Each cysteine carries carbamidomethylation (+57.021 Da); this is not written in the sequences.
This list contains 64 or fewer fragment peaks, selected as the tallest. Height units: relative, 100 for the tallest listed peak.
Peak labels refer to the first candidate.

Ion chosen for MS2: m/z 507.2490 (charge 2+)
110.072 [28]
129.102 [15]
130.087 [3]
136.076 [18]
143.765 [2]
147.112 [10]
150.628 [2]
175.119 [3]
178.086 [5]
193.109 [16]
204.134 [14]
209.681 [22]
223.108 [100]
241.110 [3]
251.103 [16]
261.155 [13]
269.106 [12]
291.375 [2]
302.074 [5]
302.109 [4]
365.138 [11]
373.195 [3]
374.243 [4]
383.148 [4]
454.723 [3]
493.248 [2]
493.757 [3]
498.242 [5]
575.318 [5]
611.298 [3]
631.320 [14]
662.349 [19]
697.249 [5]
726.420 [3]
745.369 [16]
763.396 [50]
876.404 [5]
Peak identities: y1 at 147.112, y2 at 261.155, y3 at 374.243, y5 at 575.318, y6 at 662.349, y7 at 763.396, b2 at 251.103, y1-H2O at 129.102, y1-NH3 at 130.087, y7-H2O^2 at 373.195, y8-H2O^2 at 454.723, a2 at 223.108, precursor-H2O^2 at 498.242, Imm-Y at 136.076
Candidates, best first:
#1 SYTSNSLNK | near certain
Modified residues: none | Precursor mass error: +0.9 ppm | Share of listed intensity explained: 59% | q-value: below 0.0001 | Organism: Liquorilactobacillus hordei | Residues the ladder does not order: S1-Y2, N5-S6

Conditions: Experimental condition: organism: Liquorilactobacillus hordei; strain: TMW 1.1822; material: whole culture cells; treatment: none (single culture); time: 10 hour; medium: water kefir medium. Proteins were proteolysed with trypsin. MS instrument: Q Exactive HF | fragmentation: HCD.